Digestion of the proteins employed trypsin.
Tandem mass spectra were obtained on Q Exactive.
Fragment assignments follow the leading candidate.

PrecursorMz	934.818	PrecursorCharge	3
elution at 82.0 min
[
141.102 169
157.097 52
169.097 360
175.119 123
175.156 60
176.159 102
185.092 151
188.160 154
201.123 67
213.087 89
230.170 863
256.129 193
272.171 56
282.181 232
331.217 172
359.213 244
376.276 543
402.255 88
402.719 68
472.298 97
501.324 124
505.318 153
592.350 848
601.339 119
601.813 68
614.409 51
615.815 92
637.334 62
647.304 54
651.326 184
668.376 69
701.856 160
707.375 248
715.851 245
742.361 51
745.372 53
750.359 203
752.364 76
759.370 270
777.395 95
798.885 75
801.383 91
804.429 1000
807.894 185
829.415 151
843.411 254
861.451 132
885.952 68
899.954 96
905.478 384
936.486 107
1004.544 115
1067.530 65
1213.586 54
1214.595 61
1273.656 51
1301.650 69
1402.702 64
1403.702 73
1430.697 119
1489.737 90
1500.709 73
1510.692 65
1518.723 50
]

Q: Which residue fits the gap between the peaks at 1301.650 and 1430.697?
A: The match is glutamate (E): gap 129.047, residue mass 129.043.

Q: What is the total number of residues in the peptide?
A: It has 22 residues.

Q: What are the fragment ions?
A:
m/z 804.429: y(5)
m/z 230.170: intact tag
m/z 592.350: y(3)
m/z 376.276: y(1)
m/z 905.478: y(6)
m/z 169.097: internal PA
m/z 759.370: b(12)++
m/z 843.411: b(14)++
m/z 707.375: y(4)
m/z 715.851: b(11)++
m/z 359.213: b(1)
m/z 282.181: internal PAL
m/z 750.359: b(12)-H2O++
m/z 256.129: internal SPA
m/z 807.894: b(13)++
m/z 651.326: b(10)++
m/z 331.217: a(1)
m/z 141.102: internal PA-CO
m/z 505.318: y(2)
m/z 185.092: internal SP
m/z 1430.697: b(11)
m/z 601.339: b(3)
m/z 1004.544: y(7)
m/z 472.298: b(2)
m/z 899.954: b(15)++
m/z 615.815: b(9)++
m/z 213.087: internal PD
m/z 798.885: b(13)-H2O++
m/z 1403.702: a(11) 13C
m/z 1500.709: b(12)-NH3
m/z 1301.650: b(10)
m/z 402.719: y(5)++
m/z 885.952: y(16)-NH3++
m/z 201.123: internal VT
m/z 1402.702: a(11)
m/z 1214.595: b(9)-NH3 13C
m/z 1213.586: b(9)-NH3
m/z 157.097: internal SP-CO
m/z 1273.656: a(10)

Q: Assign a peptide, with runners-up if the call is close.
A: (+229.16)-ELEREESGAAESPALVTPDSEK(+229.16)
Match probability: 99%
Another precursor seems to contribute: (+229.16)-EYETLAMPEGSQAGR (2+, m/z 934.45): y(1) 175.119, b(4) 752.364, y(8) 801.383, b(6) 936.486, b(7) 1067.530